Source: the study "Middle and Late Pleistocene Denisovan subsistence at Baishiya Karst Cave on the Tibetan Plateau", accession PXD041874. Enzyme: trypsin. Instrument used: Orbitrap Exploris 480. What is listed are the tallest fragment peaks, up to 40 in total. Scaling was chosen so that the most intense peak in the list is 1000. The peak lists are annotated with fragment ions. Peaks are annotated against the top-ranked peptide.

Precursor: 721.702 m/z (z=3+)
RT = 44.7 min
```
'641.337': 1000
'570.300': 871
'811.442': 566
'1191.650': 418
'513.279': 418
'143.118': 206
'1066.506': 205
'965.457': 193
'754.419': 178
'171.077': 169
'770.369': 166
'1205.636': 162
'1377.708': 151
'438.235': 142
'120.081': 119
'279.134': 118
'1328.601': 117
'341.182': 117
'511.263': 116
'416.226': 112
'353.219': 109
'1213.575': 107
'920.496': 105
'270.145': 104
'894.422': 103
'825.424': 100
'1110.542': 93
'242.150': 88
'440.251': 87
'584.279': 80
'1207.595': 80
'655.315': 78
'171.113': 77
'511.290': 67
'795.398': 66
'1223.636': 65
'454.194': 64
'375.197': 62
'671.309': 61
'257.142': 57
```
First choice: no confident match